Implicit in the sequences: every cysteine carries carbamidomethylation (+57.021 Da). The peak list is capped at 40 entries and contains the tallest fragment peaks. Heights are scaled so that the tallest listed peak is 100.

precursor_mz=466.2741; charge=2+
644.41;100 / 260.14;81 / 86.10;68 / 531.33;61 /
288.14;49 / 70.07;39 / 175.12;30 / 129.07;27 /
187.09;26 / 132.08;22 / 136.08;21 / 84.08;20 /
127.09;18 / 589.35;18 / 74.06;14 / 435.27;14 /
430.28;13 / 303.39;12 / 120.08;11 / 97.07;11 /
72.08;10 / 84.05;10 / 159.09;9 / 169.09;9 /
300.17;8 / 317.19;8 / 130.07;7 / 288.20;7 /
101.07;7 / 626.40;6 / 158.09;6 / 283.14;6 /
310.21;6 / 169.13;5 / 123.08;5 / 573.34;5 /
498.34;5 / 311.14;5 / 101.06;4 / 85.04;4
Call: TWLTLAAR [moderate, 75%]; else TWLTIAAR [very weak, 25%]
These differ only by I and L, which have the same mass.
Measured neutral mass: 930.534 Da
Labelled peaks for the first candidate: {"y1": 175.12, "y3": 317.19, "y4": 430.28, "y5": 531.33, "y6": 644.41, "b2": 288.14, "y1-17": 158.09, "y3-17": 300.17, "y6-18": 626.40, "a1": 74.06, "a2": 260.14, "imm(L/I)": 86.10, "imm(W)": 159.09}

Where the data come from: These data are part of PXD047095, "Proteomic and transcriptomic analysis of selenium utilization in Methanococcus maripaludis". Sample species: Methanococcus maripaludis. Conditions of this sample: strain: JJ (DSM 2067); genome: CP026606; material: cells; medium: McSe medium. Cleaved with trypsin. The peptide ions were fragmented by HCD; the mass spectrometer was Q Exactive.